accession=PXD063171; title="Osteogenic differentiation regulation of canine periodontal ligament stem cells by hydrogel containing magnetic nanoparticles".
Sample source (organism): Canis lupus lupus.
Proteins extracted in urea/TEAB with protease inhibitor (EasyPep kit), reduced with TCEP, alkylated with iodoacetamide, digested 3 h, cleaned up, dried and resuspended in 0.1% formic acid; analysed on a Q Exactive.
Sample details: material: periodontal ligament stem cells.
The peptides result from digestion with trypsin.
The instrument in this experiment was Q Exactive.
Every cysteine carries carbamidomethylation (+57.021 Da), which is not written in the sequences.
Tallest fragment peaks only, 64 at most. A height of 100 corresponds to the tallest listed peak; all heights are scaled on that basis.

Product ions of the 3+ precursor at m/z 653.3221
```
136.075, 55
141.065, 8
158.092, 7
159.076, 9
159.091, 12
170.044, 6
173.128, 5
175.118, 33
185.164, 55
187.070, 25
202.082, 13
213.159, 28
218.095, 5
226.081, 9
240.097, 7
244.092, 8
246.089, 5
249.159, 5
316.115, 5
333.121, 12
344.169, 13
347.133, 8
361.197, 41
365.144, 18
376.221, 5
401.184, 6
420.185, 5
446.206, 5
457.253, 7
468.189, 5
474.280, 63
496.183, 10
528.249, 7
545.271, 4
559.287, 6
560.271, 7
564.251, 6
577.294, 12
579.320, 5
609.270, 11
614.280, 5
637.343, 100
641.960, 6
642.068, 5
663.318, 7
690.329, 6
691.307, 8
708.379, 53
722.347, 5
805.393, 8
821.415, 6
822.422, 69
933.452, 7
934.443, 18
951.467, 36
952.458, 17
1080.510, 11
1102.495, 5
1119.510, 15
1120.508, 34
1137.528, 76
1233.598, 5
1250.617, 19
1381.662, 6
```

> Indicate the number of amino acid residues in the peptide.
It has 16 residues.

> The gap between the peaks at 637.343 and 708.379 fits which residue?
The peaks are 71.036 apart, matching alanine (A) with residue mass 71.037.

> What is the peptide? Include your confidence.
VLYSNMLGEENAYLWR
Probability correct: 99%

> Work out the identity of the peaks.
ion	m/z
Imm-Y	136.075
y1-NH3	158.092
internal GE-CO	159.076
Imm-W	159.091
y1	175.118
a2	185.164
internal GE	187.070
internal SN	202.082
b2	213.159
internal NM-CO	218.095
internal EN-H2O	226.081
internal EN	244.092
internal NM	246.089
internal GEE	316.115
internal SNM	333.121
y2-NH3	344.169
internal YSN-H2O	347.133
y2	361.197
internal YSN	365.144
b3	376.221
internal SNML	446.206
y3-NH3	457.253
y3	474.280
internal YSNM	496.183
y13³⁺	528.249
b5-H2O	559.287
b5-NH3	560.271
b5	577.294
y4	637.343
b6-H2O	690.329
b6-NH3	691.307
y5	708.379
y6-NH3	805.393
b7	821.415
y6	822.422
y7-H2O	933.452
y7-NH3	934.443
y7	951.467
y8	1080.510
y9-NH3	1120.508
y9	1137.528
y10	1250.617
y11	1381.662